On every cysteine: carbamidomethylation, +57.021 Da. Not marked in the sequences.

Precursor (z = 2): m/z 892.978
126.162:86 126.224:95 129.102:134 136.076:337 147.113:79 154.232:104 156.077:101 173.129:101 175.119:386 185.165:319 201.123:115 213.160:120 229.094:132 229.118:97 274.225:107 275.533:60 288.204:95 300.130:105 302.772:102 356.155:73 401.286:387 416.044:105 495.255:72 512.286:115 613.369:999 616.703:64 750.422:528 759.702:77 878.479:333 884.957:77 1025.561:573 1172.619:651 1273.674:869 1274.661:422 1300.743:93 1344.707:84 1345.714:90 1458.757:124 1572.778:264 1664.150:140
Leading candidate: LVNNATFFQHPDLIR (confidence 99%)
PTMs: none; Bond coverage: 12 of 14; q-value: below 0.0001; Source protein: Ryanodine receptor (RyR, Q24498); Protein positions: 2252-2266; Species: Drosophila melanogaster; Observed mass: 1783.941 Da; Order not shown by the fragments: L1-V2, P11-D12
Annotation: 175.119 -> y1, 185.165 -> a2, 201.123 -> int(DL-CO), 213.160 -> b2, 229.094 -> int(NN), 229.118 -> int(DL), 288.204 -> y2, 300.130 -> int(NNA), 401.286 -> y3, 495.255 -> b5-NH3, 512.286 -> b5, 613.369 -> y5, 750.422 -> y6, 878.479 -> y7, 1025.561 -> y8, 1172.619 -> y9, 1273.674 -> y10, 1344.707 -> y11, 1345.714 -> y11 isotope, 1458.757 -> y12, 1572.778 -> y13

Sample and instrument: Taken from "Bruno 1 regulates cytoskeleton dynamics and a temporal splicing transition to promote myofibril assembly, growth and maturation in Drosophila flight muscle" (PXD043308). Taxonomy: Drosophila melanogaster. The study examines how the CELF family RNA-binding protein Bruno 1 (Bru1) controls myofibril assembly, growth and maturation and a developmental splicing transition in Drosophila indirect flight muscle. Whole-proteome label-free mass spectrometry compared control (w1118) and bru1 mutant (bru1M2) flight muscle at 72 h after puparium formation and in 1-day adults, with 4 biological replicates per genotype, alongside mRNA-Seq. The sample: material: flight muscle. Proteins were subjected to digestion with trypsin. Fragment spectra were generated by HCD and measured on Q Exactive HF.